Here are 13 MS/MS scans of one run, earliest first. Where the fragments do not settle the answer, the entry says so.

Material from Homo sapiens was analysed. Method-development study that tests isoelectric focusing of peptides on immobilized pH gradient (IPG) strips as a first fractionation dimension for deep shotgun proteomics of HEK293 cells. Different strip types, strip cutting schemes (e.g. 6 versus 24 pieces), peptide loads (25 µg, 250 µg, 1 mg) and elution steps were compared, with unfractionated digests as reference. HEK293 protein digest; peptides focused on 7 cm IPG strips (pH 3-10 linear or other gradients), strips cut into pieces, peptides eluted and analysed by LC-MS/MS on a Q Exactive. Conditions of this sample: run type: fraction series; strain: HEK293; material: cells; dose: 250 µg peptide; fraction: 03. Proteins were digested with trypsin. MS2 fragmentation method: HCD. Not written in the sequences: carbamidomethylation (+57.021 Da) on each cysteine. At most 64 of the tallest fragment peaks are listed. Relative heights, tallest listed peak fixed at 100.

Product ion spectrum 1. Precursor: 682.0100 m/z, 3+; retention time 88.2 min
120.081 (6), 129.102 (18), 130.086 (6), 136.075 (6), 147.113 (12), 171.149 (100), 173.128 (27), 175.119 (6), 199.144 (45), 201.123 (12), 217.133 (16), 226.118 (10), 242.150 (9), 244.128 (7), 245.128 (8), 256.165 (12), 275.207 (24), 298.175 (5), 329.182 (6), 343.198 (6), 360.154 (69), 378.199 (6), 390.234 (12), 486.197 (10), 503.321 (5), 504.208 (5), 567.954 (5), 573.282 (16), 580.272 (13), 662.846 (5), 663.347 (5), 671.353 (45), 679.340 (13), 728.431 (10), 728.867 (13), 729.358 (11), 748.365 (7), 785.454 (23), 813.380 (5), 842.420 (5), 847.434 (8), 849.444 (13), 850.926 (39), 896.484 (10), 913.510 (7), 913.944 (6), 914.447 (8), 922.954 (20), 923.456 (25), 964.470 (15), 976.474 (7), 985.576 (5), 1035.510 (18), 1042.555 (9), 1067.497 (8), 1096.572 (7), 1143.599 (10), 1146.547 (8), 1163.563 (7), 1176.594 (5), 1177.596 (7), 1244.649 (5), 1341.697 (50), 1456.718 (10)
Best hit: VVGSPFDPTTEQGPQIDKK selected as M+1 [fairly high, 90%]
Peaks accounted for: 147.113: y1 +K, 275.207: y2 +K, 390.234: y3 +D, 503.321: y4 +I, 728.431: y6 +PQ, 785.454: y7 +G, 913.510: y8 +Q, 1042.555: y9 +E, 1143.599: y10 +T, 1244.649: y11 +T, 1341.697: y12 +P, 671.353: y12(2+), 1456.718: y13 +D, 728.867: y13(2+), 850.926: y15(2+) +PF, 922.954: y17(2+) +GS, 199.144: b2 +VV, 256.165: b3 +G, 343.198: b4 +S, 129.102: y1-H2O, 130.086: y1-NH3, 896.484: y8-NH3, 662.846: y12-NH3(2+), 842.420: y15-NH3(2+), 913.944: y17-H2O(2+), 914.447: y17-NH3(2+), 171.149: a2, 217.133: internal-PF-CO, 226.118: internal-PQ, 242.150: internal-QI, 244.128: internal-DK, 245.128: internal-PF, 360.154: internal-PFD, 120.081: immonium F, 663.347: y12-NH3(2+) 13C, 923.456: y17(2+) 13C

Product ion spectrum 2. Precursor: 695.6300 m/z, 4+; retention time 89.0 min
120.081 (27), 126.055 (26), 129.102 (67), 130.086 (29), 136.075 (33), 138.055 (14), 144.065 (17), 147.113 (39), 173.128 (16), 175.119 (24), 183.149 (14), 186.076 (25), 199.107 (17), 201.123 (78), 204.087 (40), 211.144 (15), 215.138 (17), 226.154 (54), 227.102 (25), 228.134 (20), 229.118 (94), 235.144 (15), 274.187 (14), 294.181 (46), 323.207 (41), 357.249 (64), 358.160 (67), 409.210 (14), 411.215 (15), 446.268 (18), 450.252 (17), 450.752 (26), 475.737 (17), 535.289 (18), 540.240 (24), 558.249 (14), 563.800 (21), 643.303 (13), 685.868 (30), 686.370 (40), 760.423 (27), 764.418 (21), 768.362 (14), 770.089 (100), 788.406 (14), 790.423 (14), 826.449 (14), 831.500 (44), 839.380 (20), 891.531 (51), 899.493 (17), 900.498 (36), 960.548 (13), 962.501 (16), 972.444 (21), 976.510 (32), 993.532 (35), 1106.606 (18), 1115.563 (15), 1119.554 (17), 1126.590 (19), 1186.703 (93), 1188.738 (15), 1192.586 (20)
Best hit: VEELPPKPLEQGDETPKPPKPDPLK selected as M+1 [fairly high, 90%]
Peaks accounted for: 147.113: y1 +K, 357.249: y3 +PL, 891.531: y8, 446.268: y8(2+), 993.532: y18(2+), 770.089: y21(3+) +PPK, 229.118: b2 +VE, 358.160: b3 +E, 129.102: y1-H2O, 130.086: y1-NH3, 201.123: a2, 323.207: internal-PPK, 535.289: internal-PPKPD

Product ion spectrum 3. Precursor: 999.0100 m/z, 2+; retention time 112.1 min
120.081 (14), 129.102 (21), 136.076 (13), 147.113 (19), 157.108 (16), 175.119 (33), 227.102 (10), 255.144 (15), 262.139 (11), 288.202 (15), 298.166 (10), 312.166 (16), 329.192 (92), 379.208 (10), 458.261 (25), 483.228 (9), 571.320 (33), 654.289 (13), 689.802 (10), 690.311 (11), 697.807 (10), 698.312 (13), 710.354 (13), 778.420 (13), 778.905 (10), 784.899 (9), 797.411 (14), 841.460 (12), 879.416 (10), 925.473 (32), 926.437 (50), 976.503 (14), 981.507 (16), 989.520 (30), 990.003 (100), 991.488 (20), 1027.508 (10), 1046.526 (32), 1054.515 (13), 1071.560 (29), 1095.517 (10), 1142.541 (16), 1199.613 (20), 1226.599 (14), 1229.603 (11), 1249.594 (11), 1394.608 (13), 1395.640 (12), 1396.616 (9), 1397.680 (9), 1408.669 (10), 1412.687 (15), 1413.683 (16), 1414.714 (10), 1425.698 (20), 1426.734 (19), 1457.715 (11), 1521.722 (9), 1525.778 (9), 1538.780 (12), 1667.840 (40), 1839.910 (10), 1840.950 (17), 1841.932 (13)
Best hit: RWQLSVATEQPELEGPR selected as M+1 [fairly high, 90%]
Peaks accounted for: 175.119: y1 +R, 329.192: y3 +GP, 571.320: y5 +LE, 797.411: y7 +PE, 925.473: y8 +Q, 1054.515: y9 +E, 1226.599: y11 +AT, 1412.687: y13 +SV, 1525.778: y14 +L, 1839.910: y16 +WQ, 841.460: b7, 1071.560: b9 +TE, 1199.613: b10 +Q, 1425.698: b12 +PE, 1538.780: b13 +L, 1667.840: b14 +E, 157.108: y1-H2O, 255.144: y2-NH3, 312.166: y3-NH3, 1408.669: b12-NH3, 989.520: precursor-H2O(2+), 990.003: precursor-NH3(2+), 227.102: internal-PE, 1413.683: y13 13C

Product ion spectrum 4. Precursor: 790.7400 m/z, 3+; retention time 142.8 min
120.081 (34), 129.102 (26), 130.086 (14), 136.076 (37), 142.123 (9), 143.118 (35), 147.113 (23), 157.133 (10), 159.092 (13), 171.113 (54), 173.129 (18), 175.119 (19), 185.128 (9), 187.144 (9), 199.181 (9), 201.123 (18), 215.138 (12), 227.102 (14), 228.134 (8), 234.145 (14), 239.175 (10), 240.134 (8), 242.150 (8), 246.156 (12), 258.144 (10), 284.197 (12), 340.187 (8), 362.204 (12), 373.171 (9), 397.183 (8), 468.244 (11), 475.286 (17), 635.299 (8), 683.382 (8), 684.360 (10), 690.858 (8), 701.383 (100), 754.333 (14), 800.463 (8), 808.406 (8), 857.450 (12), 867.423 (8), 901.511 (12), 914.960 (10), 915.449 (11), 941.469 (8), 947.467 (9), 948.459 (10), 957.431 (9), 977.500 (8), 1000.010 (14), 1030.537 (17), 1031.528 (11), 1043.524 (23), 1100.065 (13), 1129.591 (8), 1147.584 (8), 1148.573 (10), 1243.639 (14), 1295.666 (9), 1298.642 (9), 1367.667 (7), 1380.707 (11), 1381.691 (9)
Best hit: VALSGLDVYAHNVETVPELQSK selected as M+1 [fairly high, 90%]
Peaks accounted for: 147.113: y1 +K, 234.145: y2 +S, 362.204: y3 +Q, 475.286: y4 +L, 701.383: y6 +PE, 901.511: y8 +TV, 1030.537: y9 +E, 1243.639: y11 +NV, 1380.707: y12 +H, 690.858: y12(2+), 857.450: y15(2+) +VYA, 914.960: y16(2+) +D, 1000.010: y18(2+) +GL, 1043.524: y19(2+) +S, 1100.065: y20(2+) +L, 171.113: b2 +VA, 284.197: b3 +L, 129.102: y1-H2O, 130.086: y1-NH3, 684.360: y6-NH3, 143.118: a2, 157.133: internal-AL-CO, 173.129: internal-LS-CO, 185.128: internal-AL, 201.123: internal-LS, 227.102: internal-PE, 240.134: internal-LSG-H2O, 242.150: internal-LQ, 258.144: internal-LSG, 340.187: internal-PEL, 373.171: internal-SGLD, 468.244: internal-PELQ, 136.076: immonium Y

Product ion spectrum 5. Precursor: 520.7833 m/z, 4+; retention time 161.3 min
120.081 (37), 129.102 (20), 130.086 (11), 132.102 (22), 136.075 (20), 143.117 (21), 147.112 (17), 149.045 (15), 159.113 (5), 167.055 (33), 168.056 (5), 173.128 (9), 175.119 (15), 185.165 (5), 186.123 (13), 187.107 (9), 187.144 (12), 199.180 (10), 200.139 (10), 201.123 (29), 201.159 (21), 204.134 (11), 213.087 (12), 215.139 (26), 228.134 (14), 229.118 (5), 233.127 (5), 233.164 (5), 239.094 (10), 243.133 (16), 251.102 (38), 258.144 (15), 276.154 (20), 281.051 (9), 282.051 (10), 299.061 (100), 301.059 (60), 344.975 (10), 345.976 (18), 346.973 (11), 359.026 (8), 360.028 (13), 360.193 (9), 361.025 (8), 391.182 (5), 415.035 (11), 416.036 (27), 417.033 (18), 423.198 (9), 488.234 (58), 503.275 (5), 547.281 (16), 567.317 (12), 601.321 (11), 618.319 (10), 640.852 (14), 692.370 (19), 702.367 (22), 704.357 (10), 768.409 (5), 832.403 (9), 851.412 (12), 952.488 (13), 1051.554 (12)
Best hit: GIDIHGVPYVINVTLPDEK selected as M+1 [fairly high, 90%]
Peaks accounted for: 147.112: y1 +K, 276.154: y2 +E, 391.182: y3 +D, 488.234: y4 +P, 601.321: y5 +L, 702.367: y6 +T, 692.370: b7, 952.488: b9 +PY, 1051.554: b10 +V, 129.102: y1-H2O, 130.086: y1-NH3, 143.117: a2, 258.144: a3, 360.193: internal-VPY, 423.198: internal-DIHG, 136.075: immonium Y

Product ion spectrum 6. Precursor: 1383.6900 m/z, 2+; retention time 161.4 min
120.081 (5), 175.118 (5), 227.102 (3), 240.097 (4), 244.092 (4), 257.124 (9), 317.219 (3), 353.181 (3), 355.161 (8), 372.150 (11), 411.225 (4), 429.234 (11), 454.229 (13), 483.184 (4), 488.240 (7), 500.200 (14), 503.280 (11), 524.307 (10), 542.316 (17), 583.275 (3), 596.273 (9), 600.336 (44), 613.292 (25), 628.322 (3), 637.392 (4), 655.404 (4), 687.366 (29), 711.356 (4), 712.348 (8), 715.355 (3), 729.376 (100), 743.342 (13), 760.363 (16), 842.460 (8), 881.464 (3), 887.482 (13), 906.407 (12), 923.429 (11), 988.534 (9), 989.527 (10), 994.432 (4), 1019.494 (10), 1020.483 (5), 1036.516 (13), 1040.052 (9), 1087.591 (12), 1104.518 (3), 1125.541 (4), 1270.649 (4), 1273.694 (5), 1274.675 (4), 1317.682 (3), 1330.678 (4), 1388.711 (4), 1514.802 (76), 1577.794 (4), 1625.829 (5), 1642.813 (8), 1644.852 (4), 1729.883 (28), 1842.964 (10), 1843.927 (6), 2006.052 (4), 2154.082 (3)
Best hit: NEQQLFYISQPGSSVVTSLSPGEAVK selected as M+1 [fairly high, 90%]
Peaks accounted for: 317.219: y3 +AVK, 503.280: y5 +GE, 600.336: y6 +P, 687.366: y7 +S, 887.482: y9 +SL, 988.534: y10 +T, 1087.591: y11 +V, 1273.694: y13 +SV, 1514.802: y16 +PGS, 1729.883: y18 +SQ, 1842.964: y19 +I, 2006.052: y20 +Y, 244.092: b2 +NE, 372.150: b3 +Q, 500.200: b4 +Q, 613.292: b5 +L, 760.363: b6 +F, 923.429: b7 +Y, 1036.516: b8 +I, 429.234: y4-NH3, 1625.829: y17-NH3, 1317.682: y25-NH3(2+), 483.184: b4-NH3, 596.273: b5-NH3, 743.342: b6-NH3, 906.407: b7-NH3, 1019.494: b8-NH3, 257.124: internal-QQ, 355.161: internal-PGEA, 454.229: internal-PGEAV, 120.081: immonium F

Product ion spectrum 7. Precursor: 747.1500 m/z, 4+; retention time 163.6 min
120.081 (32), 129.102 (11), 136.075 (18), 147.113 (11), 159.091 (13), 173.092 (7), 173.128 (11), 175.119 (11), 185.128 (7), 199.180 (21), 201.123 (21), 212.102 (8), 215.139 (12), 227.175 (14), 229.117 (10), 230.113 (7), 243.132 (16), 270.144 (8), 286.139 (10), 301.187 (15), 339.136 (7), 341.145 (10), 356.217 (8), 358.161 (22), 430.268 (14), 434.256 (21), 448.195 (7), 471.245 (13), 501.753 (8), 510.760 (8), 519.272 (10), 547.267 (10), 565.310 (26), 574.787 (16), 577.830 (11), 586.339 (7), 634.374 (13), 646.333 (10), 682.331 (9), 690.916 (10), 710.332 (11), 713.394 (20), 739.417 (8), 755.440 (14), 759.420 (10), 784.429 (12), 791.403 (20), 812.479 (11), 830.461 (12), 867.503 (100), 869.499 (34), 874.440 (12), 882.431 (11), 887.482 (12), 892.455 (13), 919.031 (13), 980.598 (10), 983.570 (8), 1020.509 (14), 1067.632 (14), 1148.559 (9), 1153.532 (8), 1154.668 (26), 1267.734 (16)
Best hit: ILSHNPETQQVDIEILSSLPALREPGK selected as M+1 [low, 45%]; or ILSHNPETQQ[+0.9840]VDIEILSSLPALREPGK [low, 40%]
Peaks accounted for, assuming the first: 147.113: y1 +K, 301.187: y3 +PG, 586.339: y5 +RE, 867.503: y8 +PAL, 434.256: y8(2+), 980.598: y9 +L, 1067.632: y10 +S, 1154.668: y11 +S, 577.830: y11(2+), 1267.734: y12 +L, 634.374: y12(2+), 690.916: y13(2+) +I, 755.440: y14(2+) +E, 869.499: y16(2+) +DI, 919.031: y17(2+) +V, 227.175: b2 +IL, 565.310: b5 +SHN, 791.403: b7 +PE, 892.455: b8 +T, 1020.509: b9 +Q, 510.760: b9(2+), 1148.559: b10 +Q, 574.787: b10(2+), 129.102: y1-H2O, 874.440: b8-H2O, 501.753: b9-H2O(2+), 199.180: a2, 173.128: internal-LS-CO, 185.128: internal-AL, 201.123: internal-LS, 212.102: internal-NP, 215.139: internal-IE-CO, 229.117: internal-DI, 230.113: internal-TQ, 243.132: internal-IE, 341.145: internal-NPE, 356.217: internal-IEI, 358.161: internal-DIE, 471.245: internal-DIEI

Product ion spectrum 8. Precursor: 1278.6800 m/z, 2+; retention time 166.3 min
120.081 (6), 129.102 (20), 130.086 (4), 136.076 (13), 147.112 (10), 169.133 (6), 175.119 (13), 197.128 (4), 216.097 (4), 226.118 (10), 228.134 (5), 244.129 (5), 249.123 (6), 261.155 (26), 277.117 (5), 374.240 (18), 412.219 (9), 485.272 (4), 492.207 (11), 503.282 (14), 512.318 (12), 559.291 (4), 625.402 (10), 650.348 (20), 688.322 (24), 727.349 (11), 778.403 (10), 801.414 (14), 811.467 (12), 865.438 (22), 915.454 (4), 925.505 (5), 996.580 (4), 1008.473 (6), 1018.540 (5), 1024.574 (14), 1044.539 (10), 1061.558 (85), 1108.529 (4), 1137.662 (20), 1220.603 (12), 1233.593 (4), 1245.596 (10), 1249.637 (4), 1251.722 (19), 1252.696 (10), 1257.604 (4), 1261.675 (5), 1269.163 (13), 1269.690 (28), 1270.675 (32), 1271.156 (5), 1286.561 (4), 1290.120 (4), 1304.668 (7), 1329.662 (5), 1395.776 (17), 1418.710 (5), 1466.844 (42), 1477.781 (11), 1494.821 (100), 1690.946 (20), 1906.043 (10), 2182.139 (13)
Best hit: RLIEIGENVLNGSVPVSQFEINK selected as M+1 [fairly high, 90%]
Peaks accounted for: 147.112: y1 +K, 261.155: y2 +N, 374.240: y3 +I, 503.282: y4 +E, 650.348: y5 +F, 778.403: y6 +Q, 865.438: y7 +S, 1061.558: y9 +PV, 1304.668: y12 +GSV, 1418.710: y13 +N, 512.318: b4, 625.402: b5 +I, 811.467: b7 +GE, 925.505: b8 +N, 1024.574: b9 +V, 1137.662: b10 +L, 1395.776: b13 +NGS, 1494.821: b14 +V, 1690.946: b16 +PV, 1906.043: b18 +SQ, 2182.139: b20 +FE, 129.102: y1-H2O, 130.086: y1-NH3, 244.129: y2-NH3, 485.272: y4-H2O, 1044.539: y9-NH3, 1477.781: b14-NH3, 1018.540: b19-NH3(2+), 996.580: a9, 1269.690: precursor-NH3(2+), 169.133: internal-VP-CO, 197.128: internal-VP, 216.097: internal-SQ, 228.134: internal-LN, 249.123: internal-FE-CO, 277.117: internal-FE, 412.219: internal-PVSQ, 492.207: internal-SQFE, 120.081: immonium F

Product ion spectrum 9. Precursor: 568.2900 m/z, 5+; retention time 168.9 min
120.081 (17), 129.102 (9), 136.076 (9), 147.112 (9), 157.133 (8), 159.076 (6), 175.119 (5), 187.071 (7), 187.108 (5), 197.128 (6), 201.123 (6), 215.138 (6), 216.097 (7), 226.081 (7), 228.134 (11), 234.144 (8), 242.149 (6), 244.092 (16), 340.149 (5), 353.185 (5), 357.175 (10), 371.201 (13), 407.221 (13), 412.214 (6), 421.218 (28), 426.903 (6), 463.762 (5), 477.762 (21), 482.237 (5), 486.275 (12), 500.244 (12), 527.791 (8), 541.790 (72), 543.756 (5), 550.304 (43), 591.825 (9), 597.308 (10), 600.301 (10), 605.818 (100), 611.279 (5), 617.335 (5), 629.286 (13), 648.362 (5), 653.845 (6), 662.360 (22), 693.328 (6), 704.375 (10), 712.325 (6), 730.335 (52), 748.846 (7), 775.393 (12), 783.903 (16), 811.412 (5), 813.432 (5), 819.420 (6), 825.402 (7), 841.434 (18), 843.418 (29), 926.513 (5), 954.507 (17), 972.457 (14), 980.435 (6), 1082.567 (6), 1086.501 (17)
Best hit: LREFASHLQQLQDALNELTEEHSK selected as M+1 [fairly high, 90%]
Peaks accounted for: 147.112: y1 +K, 234.144: y2 +S, 371.201: y3 +H, 500.244: y4 +E, 629.286: y5 +E, 730.335: y6 +T, 843.418: y7 +L, 972.457: y8 +E, 1086.501: y9 +N, 543.756: y9(2+), 600.301: y10(2+) +L, 693.328: y12(2+) +DA, 617.335: b5, 704.375: b6 +S, 841.434: b7 +H, 421.218: b7(2+), 954.507: b8 +L, 477.762: b8(2+), 1082.567: b9 +Q, 541.790: b9(2+), 605.818: b10(2+) +Q, 662.360: b11(2+) +L, 783.903: b13(2+) +QD, 819.420: b14(2+) +A, 129.102: y1-H2O, 482.237: y4-H2O, 611.279: y5-H2O, 712.325: y6-H2O, 825.402: y7-H2O, 748.846: y13-NH3(2+), 412.214: b7-H2O(2+), 597.308: b10-NH3(2+), 653.845: b11-NH3(2+), 775.393: b13-NH3(2+), 813.432: a7, 926.513: a8, 159.076: internal-AS, 187.071: internal-DA, 197.128: internal-LT-H2O, 215.138: internal-LT, 216.097: internal-QD-CO, 228.134: internal-LN, 242.149: internal-LQ, 244.092: internal-QD, 357.175: internal-LQD, 120.081: immonium F

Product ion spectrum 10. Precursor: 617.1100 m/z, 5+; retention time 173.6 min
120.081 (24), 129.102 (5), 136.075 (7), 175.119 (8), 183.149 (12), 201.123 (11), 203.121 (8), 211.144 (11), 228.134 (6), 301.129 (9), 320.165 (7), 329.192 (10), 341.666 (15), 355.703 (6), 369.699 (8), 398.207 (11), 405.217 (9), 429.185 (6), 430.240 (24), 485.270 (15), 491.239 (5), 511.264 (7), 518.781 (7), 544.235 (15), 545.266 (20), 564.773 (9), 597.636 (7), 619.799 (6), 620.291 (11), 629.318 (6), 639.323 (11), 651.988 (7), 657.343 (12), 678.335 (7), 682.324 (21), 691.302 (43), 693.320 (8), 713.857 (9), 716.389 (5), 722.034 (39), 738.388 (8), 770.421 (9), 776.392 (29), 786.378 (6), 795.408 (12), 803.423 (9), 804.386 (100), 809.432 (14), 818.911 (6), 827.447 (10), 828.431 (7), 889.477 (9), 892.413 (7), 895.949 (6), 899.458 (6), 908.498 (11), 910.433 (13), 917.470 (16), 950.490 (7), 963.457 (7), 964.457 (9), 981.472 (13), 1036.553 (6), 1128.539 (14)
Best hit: EREEFLIPIYHQ[+0.9840]VAVQFADLHDTPGR [medium, 70%]; or EREEFLIPIYHQVAVQFADLHDTPGR selected as M+1 [very low, 30%]
A deamidated peptide is hard to tell from a heavier isotope of the unmodified one.
Peaks accounted for, assuming the first: 175.119: y1 +R, 329.192: y3 +PG, 430.240: y4 +T, 545.266: y5 +D, 682.324: y6 +H, 341.666: y6(2+), 795.408: y7 +L, 398.207: y7(2+), 910.433: y8 +D, 981.472: y9 +A, 491.239: y9(2+), 1128.539: y10 +F, 564.773: y10(2+), 678.335: y12(2+) +VQ, 713.857: y13(2+) +A, 544.235: b4, 691.302: b5 +F, 804.386: b6 +L, 917.470: b7 +I, 963.457: y9-H2O, 619.799: y11-H2O(2+), 620.291: y11-NH3(2+), 818.911: y15-H2O(2+), 786.378: b6-H2O, 899.458: b7-H2O, 776.392: a6, 889.477: a7, 183.149: internal-IP-CO, 211.144: internal-IP, 228.134: internal-VQ, 301.129: internal-YH, 511.264: internal-PIYH, 120.081: immonium F, 136.075: immonium Y

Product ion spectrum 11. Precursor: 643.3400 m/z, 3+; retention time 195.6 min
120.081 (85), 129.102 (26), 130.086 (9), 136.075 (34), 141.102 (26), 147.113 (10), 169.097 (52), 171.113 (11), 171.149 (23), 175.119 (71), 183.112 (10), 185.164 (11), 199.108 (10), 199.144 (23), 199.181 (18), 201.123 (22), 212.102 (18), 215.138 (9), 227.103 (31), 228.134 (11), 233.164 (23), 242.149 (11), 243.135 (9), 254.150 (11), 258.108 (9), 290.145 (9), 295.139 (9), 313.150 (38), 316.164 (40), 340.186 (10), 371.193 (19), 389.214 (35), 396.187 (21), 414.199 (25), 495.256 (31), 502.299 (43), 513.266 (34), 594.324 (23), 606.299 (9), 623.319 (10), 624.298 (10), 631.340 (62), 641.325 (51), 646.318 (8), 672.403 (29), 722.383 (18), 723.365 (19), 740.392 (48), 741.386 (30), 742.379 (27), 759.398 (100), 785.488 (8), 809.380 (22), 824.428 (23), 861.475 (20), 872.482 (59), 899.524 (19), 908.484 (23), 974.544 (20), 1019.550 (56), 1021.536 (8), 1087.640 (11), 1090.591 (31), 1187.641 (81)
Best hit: PNTTVQVPAFLQELVDR selected as M+1 [fairly high, 90%]
Peaks accounted for: 175.119: y1 +R, 290.145: y2 +D, 389.214: y3 +V, 502.299: y4 +L, 631.340: y5 +E, 759.398: y6 +Q, 872.482: y7 +L, 1019.550: y8 +F, 1090.591: y9 +A, 1187.641: y10 +P, 594.324: y10(2+), 212.102: b2 +PN, 313.150: b3 +T, 414.199: b4 +T, 513.266: b5 +V, 641.325: b6 +Q, 740.392: b7 +V, 908.484: b9 +PA, 741.386: y6-H2O, 742.379: y6-NH3, 295.139: b3-H2O, 396.187: b4-H2O, 495.256: b5-H2O, 623.319: b6-H2O, 624.298: b6-NH3, 722.383: b7-H2O, 723.365: b7-NH3, 141.102: internal-PA-CO, 169.097: internal-PA, 183.112: internal-TV-H2O, 201.123: internal-TV, 215.138: internal-EL-CO, 228.134: internal-VQ, 242.149: internal-LQ, 243.135: internal-EL, 258.108: internal-QE, 316.164: internal-PAF, 371.193: internal-LQE, 120.081: immonium F

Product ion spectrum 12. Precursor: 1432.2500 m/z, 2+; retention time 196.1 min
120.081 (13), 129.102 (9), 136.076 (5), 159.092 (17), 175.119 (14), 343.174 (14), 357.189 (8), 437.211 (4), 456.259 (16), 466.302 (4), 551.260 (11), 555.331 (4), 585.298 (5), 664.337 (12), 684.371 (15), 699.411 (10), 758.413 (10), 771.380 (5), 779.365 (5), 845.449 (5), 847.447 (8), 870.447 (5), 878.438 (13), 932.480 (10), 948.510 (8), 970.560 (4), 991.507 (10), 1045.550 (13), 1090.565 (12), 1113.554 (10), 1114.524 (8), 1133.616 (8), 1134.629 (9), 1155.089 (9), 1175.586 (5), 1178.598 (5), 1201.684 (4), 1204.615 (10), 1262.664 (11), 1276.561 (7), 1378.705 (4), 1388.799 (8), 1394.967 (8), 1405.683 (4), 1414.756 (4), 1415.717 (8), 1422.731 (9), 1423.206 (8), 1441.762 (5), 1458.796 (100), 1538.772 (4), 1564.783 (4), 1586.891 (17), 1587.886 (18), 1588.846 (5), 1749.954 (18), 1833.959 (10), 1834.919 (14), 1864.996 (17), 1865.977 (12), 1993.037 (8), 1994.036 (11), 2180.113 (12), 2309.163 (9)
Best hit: VGWLVEWQ[+0.9840]DYKPVEYTAVSVLAGPR [fairly high, 90%]
Peaks accounted for: 175.119: y1 +R, 699.411: y7, 970.560: y10 +TAV, 1133.616: y11 +Y, 1262.664: y12 +E, 1458.796: y14 +PV, 1586.891: y15 +K, 1749.954: y16 +Y, 1864.996: y17 +D, 1994.036: y18 +Q[+0.9840], 2180.113: y19 +W, 1090.565: y19(2+), 2309.163: y20 +E, 1155.089: y20(2+), 1204.615: y21(2+) +V, 343.174: b3 +VGW, 456.259: b4 +L, 555.331: b5 +V, 684.371: b6 +E, 870.447: b7 +W, 1114.524: b9 +Q[+0.9840]D, 1405.683: b11 +YK, 1441.762: y14-NH3, 129.102: a2, 1423.206: precursor-H2O(2+), 136.076: immonium Y, 159.092: immonium W, 1134.629: y11 13C, 1587.886: y15 13C

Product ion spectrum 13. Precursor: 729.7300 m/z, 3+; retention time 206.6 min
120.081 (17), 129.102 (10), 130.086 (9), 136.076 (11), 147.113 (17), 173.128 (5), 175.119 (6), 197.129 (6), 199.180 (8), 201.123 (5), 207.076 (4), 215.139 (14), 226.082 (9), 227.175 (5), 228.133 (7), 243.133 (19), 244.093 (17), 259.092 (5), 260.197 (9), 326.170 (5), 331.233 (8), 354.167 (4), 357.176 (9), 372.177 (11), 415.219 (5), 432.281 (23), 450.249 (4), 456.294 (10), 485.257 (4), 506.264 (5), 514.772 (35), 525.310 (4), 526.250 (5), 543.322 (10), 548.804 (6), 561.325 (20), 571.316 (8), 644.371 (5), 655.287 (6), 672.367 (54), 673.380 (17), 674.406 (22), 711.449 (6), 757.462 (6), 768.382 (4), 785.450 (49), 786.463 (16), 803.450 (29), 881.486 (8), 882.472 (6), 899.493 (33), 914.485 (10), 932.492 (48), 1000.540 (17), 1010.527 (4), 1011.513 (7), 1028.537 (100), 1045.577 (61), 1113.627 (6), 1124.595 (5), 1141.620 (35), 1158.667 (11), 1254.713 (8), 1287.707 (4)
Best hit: RLSVSELNEILEEIETAIK selected as M+1 [fairly high, 90%]
Peaks accounted for: 147.113: y1 +K, 260.197: y2 +I, 331.233: y3 +A, 432.281: y4 +T, 561.325: y5 +E, 674.406: y6 +I, 803.450: y7 +E, 932.492: y8 +E, 1045.577: y9 +L, 1158.667: y10 +I, 1287.707: y11 +E, 456.294: b4, 543.322: b5 +S, 672.367: b6 +E, 785.450: b7 +L, 899.493: b8 +N, 450.249: b8(2+), 1028.537: b9 +E, 514.772: b9(2+), 1141.620: b10 +I, 571.316: b10(2+), 1254.713: b11 +L, 129.102: y1-H2O, 130.086: y1-NH3, 914.485: y8-H2O, 525.310: b5-H2O, 881.486: b8-H2O, 882.472: b8-NH3, 1010.527: b9-H2O, 1011.513: b9-NH3, 506.264: b9-NH3(2+), 1124.595: b10-NH3, 644.371: a6, 1000.540: a9, 1113.627: a10, 173.128: internal-LS-CO, 199.180: internal-IL-CO, 201.123: internal-LS, 215.139: internal-EL-CO, 226.082: internal-NE-H2O, 227.175: internal-IL, 228.133: internal-LN, 243.133: internal-EL, 244.093: internal-NE, 259.092: internal-EE, 354.167: internal-LEE-H2O, 357.176: internal-ELN, 372.177: internal-LEE, 415.219: internal-IETA, 485.257: internal-EILE